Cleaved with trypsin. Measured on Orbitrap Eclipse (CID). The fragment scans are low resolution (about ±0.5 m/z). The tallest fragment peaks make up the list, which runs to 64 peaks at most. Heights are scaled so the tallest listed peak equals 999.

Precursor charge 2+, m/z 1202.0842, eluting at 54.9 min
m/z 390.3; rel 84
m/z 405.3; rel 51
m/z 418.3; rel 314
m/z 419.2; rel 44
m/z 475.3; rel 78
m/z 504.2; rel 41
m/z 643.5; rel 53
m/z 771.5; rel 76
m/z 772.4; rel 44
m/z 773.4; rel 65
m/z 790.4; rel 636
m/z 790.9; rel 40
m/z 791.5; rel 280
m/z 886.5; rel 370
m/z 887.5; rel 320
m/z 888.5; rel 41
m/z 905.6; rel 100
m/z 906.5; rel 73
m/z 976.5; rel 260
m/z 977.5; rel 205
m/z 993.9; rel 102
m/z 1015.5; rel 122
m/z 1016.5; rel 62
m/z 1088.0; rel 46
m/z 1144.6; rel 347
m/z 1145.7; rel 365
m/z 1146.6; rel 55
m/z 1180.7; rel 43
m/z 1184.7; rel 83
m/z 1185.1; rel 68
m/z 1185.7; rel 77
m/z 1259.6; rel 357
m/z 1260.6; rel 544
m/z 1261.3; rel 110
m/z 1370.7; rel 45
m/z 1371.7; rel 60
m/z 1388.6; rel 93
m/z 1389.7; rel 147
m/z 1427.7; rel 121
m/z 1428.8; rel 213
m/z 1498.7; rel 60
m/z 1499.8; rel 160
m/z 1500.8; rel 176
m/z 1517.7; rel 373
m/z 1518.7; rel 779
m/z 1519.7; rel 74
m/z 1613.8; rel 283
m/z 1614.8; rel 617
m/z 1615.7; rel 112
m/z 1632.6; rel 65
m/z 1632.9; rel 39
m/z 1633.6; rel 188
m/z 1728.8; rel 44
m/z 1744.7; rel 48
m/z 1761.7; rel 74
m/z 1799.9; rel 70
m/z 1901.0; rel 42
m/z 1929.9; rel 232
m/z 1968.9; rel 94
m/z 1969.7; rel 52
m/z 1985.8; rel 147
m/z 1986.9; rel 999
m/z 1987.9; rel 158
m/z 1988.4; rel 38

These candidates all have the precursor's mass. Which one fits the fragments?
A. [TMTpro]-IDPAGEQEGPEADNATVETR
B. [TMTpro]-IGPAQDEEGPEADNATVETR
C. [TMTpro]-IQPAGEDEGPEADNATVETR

Candidate B.

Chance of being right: 0.99
Peak assignments:
a1 390.3
y3 405.3
b1 418.3
b1 iso1 419.2
b2 475.3
y4 504.2
b4 643.5
b5 771.5
y7-NH3 773.4
y7 790.4
b6 886.5
y8 905.6
y8 iso1 906.5
y9 976.5
y9 iso1 977.5
y19^2 993.9
b7 1015.5
b7 iso1 1016.5
b8 1144.6
b9-NH3 1184.7
y12 1259.6
y13-H2O 1370.7
y13-NH3 1371.7
y13 1388.6
b11 1427.7
b12 1498.7
y14-H2O 1499.8
y14-NH3 1500.8
y14 1517.7
b13 1613.8
y15 1632.6
y19-NH3 1968.9
y19-NH3 iso1 1969.7
y19 1985.8